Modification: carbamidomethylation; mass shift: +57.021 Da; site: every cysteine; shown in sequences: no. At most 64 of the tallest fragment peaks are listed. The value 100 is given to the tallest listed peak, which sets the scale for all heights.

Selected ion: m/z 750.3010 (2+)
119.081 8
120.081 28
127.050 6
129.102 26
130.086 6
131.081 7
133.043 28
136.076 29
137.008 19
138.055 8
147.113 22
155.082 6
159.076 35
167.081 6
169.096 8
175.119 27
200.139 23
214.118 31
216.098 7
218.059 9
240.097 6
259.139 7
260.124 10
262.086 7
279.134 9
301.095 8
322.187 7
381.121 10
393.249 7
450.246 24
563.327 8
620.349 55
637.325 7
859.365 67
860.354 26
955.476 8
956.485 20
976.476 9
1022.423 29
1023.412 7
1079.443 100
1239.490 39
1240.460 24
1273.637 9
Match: TGTCGY(ph)CGLQFR
Confidence: fairly confident, 90%
Formula: C59H91N18O22PS2; Calculated mass: 1498.5734 Da; From protein: NADH dehydrogenase [ubiquinone] iron-sulfur protein 6, mitochondrial (EGK_16330, A0A8J8XJQ3); Location: 109-120; Taxon: Macaca mulatta; Measured neutral mass: 1498.587 Da
Peak identities:
- y1, 175.119
- y2, 322.187
- y3, 450.246
- y4, 563.327
- y5, 620.349
- y7, 1023.412
- y9, 1240.460
- b2, 159.076
- b3, 260.124
- a2, 131.081
- immonium F, 120.081
- immonium C(cam), 133.043
- immonium Y, 136.076

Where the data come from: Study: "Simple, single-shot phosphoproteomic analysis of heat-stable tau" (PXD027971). The study covers Macaca mulatta and Rattus norvegicus. Experimental condition: material: dorsolateral prefrontal cortex; time: 19.5 years of age; age group: aged, low tau phosphorylation; extract: heat-stable fraction, total lysate (unenriched). The protein sample was treated with trypsin for digestion. Acquired on Q Exactive.